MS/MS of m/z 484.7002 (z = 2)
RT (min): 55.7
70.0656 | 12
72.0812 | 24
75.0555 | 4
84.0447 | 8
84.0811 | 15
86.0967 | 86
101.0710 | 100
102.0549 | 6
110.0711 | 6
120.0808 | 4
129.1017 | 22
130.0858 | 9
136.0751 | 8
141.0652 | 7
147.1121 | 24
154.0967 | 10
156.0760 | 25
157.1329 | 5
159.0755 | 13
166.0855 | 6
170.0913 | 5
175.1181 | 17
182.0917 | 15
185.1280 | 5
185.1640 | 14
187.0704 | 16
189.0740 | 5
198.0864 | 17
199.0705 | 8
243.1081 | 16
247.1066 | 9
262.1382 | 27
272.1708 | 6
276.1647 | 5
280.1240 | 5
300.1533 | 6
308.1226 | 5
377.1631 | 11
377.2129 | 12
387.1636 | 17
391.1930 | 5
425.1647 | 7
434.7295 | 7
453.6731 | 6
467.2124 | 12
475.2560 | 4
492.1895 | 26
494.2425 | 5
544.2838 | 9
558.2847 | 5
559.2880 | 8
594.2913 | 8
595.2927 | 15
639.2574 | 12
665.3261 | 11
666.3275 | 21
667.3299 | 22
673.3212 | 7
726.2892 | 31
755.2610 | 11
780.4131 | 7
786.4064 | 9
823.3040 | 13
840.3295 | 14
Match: [Carbamidomethyl]-ANSFDDDK (high)
Modifications: carbamidomethylation on the N-terminus
Elemental formula: C39H57N11O18
Share of listed intensity explained: 36%
Backbone bonds with an ion: 7 of 7
Residues whose order the peaks leave open: none
Annotated peaks:
147.11 y1+
262.14 y2+
377.16 y3+
492.19 y4+
639.26 y5+
726.29 y6+
840.33 y7+
243.11 b2+
129.10 y1-H2O+
130.09 y1-NH3+
823.30 y7-NH3+
101.07 a1+
84.08 immonium K-NH3
120.08 immonium F

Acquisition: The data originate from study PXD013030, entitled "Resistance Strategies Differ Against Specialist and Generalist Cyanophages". The sample: organism: Synechococcus; treatment: cyanophage infection. enzyme=trypsin. For these measurements the instrument was Q Exactive and fragmentation was done by HCD.